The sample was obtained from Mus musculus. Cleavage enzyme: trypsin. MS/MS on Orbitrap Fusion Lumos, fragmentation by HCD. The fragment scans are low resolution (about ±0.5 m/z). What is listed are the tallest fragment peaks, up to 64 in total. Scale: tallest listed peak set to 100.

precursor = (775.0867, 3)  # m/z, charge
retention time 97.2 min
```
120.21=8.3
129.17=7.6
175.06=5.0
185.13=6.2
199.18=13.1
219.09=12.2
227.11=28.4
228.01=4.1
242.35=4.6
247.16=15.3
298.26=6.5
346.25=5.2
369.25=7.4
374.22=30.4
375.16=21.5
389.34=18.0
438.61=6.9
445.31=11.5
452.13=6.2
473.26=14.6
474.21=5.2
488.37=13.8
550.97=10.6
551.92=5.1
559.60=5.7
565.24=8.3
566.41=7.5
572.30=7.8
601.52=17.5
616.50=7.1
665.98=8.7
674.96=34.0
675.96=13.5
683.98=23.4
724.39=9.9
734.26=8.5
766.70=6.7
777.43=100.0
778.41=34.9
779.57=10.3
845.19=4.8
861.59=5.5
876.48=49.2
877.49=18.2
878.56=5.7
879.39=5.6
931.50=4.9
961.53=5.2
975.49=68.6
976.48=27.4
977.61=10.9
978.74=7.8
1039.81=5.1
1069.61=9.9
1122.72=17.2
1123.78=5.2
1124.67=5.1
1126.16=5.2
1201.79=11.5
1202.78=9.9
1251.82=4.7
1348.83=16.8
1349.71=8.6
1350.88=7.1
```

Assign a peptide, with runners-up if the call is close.
FVQIKEMVPEFVVPDLTGFK
P(correct): 99%

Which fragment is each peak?
777.43 → y7
975.49 → y9 or b8
876.48 → y8 or b7
778.41 → y7 iso1
674.96 → y12^2 or b11^2
227.11 → y4^2
389.34 → y7^2
601.52 → b10^2
1122.72 → y10
1348.83 → y12 or b11
247.16 → b2
488.37 → b4 or b8^2
219.09 → a2
1201.79 → b10
1202.78 → b10 iso1
724.39 → y13^2 or b12^2
665.98 → b11-18^2 or y12-18^2
120.21 → imm. F
565.24 → y5
129.17 → y1-18
616.50 → b5
452.13 → y4
1123.78 → y10 iso1
1251.82 → y11

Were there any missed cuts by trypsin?
1, C-terminal to K5.

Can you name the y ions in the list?
y4, y5, y7, y10 and y11.